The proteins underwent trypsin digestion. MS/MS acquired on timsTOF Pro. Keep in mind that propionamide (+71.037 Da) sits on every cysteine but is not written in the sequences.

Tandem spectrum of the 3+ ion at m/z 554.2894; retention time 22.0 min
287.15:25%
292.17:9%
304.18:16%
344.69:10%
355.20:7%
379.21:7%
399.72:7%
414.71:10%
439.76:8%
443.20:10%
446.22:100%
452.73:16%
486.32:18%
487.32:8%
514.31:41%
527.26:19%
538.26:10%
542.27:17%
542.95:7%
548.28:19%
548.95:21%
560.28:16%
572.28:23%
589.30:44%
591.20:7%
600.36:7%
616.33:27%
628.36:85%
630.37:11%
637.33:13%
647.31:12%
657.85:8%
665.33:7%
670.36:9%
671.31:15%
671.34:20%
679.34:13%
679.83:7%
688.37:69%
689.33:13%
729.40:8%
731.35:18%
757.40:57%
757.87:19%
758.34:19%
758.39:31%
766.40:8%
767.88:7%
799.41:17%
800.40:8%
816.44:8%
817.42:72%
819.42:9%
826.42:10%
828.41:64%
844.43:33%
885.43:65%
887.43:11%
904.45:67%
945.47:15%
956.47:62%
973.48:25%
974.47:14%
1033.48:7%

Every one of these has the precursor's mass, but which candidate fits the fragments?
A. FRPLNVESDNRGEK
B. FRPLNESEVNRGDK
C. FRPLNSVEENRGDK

B fits best.

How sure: confident, 99%
What each peak is:
287.15  b2-17
304.18  b2
344.69  y6^2
379.21  b6^2
443.20  int. NRGD
452.73  y8^2
486.32  a4
514.31  b4
548.28  precursor-18^3
572.28  y5-17
589.30  y5
600.36  a5
628.36  b5
670.36  y6-18
671.34  y6-17
679.34  y12^2
688.37  y6
729.40  a6
757.40  b6
757.87  b13^2
799.41  y7-18
800.40  y7-17
816.44  a7
817.42  y7
826.42  b7-18
844.43  b7
887.43  y8-17
904.45  y8
956.47  b8-17
973.48  b8
1033.48  y9